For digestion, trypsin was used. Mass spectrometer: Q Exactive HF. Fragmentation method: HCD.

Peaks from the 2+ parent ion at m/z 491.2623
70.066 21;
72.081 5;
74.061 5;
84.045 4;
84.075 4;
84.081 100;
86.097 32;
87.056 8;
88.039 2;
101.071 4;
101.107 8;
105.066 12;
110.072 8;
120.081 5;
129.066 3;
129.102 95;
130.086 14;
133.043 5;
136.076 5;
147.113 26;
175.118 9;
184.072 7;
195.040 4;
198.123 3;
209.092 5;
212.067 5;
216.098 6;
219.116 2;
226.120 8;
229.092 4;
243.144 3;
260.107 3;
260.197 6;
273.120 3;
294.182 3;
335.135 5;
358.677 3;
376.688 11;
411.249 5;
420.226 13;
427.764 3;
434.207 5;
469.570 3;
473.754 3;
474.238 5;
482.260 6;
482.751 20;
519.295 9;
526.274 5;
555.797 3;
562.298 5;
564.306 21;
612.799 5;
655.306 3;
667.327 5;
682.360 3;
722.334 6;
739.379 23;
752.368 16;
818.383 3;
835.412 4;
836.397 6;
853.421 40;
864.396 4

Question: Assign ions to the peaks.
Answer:
| m/z | ion |
|---|---|
| 147.113 | y1 |
| 260.197 | y2 |
| 420.226 | y3 |
| 519.295 | y4 |
| 682.360 | y5 |
| 739.379 | y6 |
| 853.421 | y7 |
| 243.144 | b2 |
| 562.298 | b5 |
| 722.334 | b6 |
| 835.412 | b7 |
| 129.102 | y1-H2O |
| 130.086 | y1-NH3 |
| 836.397 | y7-NH3 |
| 226.120 | b2-NH3 |
| 818.383 | b7-NH3 |
| 101.107 | a1 |
| 482.260 | p-H2O++ |
| 482.751 | p-NH3++ |
| 335.135 | NGY internal |
| 72.081 | immonium V |
| 84.081 | immonium K-NH3 |
| 86.097 | immonium L/I |
| 87.056 | immonium N |
| 133.043 | immonium C(cam) |
| 136.076 | immonium Y |

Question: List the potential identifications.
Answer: KNGYVC(+57.02)IK [almost certain]

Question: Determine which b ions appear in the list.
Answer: b2, b5, b6 and b7.

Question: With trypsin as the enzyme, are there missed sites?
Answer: 1, namely after K1.